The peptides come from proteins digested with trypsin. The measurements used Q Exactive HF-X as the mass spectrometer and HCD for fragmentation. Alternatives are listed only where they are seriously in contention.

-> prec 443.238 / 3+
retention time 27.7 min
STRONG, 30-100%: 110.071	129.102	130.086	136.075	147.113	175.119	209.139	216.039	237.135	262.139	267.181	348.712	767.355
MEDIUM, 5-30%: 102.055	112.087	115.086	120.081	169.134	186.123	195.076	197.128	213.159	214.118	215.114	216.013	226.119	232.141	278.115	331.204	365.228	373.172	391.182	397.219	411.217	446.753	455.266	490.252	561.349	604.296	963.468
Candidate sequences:
#1 HVKPVYNVEDK (0.99)
Mods: none; Calculated mass: 1326.6932 Da; Cleavages seen: 8 of 10; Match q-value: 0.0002; Observed mass: 1326.692 Da
Matched peaks: 102.055 is Imm-E; 110.071 is Imm-H; 129.102 is y1-H2O; 130.086 is y1-NH3; 136.075 is Imm-Y; 147.113 is y1; 169.134 is int(PV-CO); 186.123 is int(NV-CO); 197.128 is int(PV); 209.139 is a2; 214.118 is int(NV); 237.135 is b2; 262.139 is y2; 278.115 is int(YN); 365.228 is b3; 373.172 is y3-H2O; 391.182 is y3; 411.217 is b7-NH3++; 490.252 is y4; 561.349 is b5; 604.296 is y5; 767.355 is y6; 963.468 is y8